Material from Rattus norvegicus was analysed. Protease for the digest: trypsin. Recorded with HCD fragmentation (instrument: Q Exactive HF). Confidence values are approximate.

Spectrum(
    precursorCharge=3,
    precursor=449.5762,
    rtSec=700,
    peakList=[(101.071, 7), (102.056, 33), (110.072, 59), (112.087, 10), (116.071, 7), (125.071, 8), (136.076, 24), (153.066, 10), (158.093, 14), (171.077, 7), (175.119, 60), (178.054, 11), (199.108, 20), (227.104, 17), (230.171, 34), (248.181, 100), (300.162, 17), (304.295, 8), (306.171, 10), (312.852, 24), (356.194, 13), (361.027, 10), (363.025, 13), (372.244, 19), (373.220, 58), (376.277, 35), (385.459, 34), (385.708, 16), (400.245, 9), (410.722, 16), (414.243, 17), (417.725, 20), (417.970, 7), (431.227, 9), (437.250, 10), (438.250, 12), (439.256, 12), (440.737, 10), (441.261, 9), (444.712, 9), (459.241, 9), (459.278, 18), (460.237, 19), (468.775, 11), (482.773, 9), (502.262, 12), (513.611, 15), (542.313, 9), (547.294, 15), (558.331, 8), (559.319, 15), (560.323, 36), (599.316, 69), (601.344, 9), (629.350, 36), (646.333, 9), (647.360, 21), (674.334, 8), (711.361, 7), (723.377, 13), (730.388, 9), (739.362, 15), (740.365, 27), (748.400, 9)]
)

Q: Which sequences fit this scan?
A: [+229.1629]-AASTSTPEPTR
Posterior probability: 99%

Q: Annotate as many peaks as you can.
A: y5 at 599.316; y1 at 175.119; y3 at 373.220; b4 at 560.323; b5-H2O at 629.350; whole tag at 230.171; E immonium at 102.056; b5 at 647.360; b2 at 372.244; b3 at 459.278; y5++ at 300.162; y1-NH3 at 158.093; y3-NH3 at 356.194; y4 at 502.262; R-NH3 immonium at 112.087; b6 at 748.400; b4-H2O at 542.313; b6-H2O at 730.388

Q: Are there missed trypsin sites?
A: Missed sites: 0.